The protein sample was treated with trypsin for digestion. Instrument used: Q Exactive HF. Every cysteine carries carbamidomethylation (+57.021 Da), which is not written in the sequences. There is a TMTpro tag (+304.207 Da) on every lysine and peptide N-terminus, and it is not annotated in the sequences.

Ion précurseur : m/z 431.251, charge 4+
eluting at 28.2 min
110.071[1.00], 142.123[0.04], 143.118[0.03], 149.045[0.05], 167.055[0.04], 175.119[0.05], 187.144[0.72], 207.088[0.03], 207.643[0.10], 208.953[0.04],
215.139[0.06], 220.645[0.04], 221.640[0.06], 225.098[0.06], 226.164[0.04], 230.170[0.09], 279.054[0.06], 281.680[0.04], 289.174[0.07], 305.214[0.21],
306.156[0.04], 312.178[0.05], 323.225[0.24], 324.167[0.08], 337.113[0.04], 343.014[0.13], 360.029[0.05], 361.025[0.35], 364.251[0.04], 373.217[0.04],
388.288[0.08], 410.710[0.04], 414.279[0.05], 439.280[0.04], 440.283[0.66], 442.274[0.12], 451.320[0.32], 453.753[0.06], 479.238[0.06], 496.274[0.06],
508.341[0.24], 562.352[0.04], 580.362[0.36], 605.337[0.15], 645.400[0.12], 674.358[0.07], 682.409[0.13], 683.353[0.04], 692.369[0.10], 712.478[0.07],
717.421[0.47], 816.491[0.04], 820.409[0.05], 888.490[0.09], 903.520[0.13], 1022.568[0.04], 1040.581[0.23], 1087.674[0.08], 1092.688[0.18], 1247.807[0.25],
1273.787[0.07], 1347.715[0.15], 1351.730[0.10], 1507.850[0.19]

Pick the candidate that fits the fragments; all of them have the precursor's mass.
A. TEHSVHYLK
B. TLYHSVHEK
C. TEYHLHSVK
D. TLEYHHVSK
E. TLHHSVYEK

TLYHSVHEK (B). Matched b and y ions: 2 for A, 9 for B, 2 for C, 2 for D and 3 for E.

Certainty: very strong
Ions assigned: {"110.071": "imm. H", "226.164": "y1++", "281.680": "y2-H2O++", "305.214": "whole tag", "306.156": "int. HSV-H2O", "324.167": "int. HSV", "451.320": "y1", "453.753": "b5++", "562.352": "y2-H2O", "580.362": "y2", "682.409": "b3", "717.421": "y3", "816.491": "y4", "888.490": "b5-H2O", "903.520": "y5", "1022.568": "y6-H2O", "1040.581": "y6"}